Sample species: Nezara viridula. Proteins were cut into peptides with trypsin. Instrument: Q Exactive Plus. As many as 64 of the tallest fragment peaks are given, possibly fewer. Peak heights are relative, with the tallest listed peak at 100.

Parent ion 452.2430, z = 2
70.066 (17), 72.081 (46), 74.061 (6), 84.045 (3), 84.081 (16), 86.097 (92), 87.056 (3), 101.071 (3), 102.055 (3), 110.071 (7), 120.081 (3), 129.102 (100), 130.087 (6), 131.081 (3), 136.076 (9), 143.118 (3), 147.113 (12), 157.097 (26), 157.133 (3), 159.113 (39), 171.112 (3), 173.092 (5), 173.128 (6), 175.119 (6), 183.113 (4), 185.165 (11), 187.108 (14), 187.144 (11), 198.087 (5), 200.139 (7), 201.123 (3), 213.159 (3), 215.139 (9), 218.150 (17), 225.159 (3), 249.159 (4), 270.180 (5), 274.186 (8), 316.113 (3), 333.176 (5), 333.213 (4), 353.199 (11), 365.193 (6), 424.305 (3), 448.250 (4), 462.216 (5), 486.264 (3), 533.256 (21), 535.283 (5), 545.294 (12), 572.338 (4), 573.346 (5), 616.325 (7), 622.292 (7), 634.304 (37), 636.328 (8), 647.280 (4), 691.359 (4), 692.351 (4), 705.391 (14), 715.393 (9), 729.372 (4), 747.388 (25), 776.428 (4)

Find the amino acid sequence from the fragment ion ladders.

Charge 2+ and m/z 452.2430 put the neutral mass of the precursor at 902.471 Da.

y ions: C-terminus first, starting mass water plus a proton (19.018):
y1 147.113: +128.095 = K
y2 218.150: +71.037 = A
y3 333.176: +115.026 = D
y4 462.216: +129.040 = E
y5 533.256: +71.040 = A
y6 634.304: +101.048 = T
y7 747.388: +113.084 = L/I
What is left from the last y ion to MH+: 156.09 = a gap consistent with R, or G + V

From a start of one proton (1.007), the b ions read from the N-terminal end:
b(n) 157.097: +156.090 = a gap consistent with R, or G + V
b(n) 270.180: +113.083 = L/I

What the steps support is {156.090}LTAEDAK; they leave the rest open. Leu and Ile weigh the same, so both are written L.

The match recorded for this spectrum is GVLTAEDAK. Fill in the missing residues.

Gap 156.090 -> GV (156.090)
Peptide mass: 902.471 Da (calculated).

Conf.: confident, 99%
Peak identities: a2 = 129.102 | imm. L/I = 86.097 | imm. V = 72.081 | y6 = 634.304 | b2 = 157.097 | y7 = 747.388 | y5 = 533.256 | y2 = 218.150 | imm. K-NH3 = 84.081 | y1 = 147.113 | VL-CO internal = 185.165 | LT-CO internal = 187.144 | LT internal = 215.139 | y2-H2O = 200.139 | y7-H2O++ = 365.193 | y1-NH3 = 130.087 | imm. T = 74.061 | y4 = 462.216 | y3 = 333.176 | TA internal = 173.092 | b3 = 270.180 | y7-H2O = 729.372 | AED internal = 316.113 | imm. E-H2O = 84.045 | y2-NH3 = 201.123 | imm. E = 102.055 | VL internal = 213.159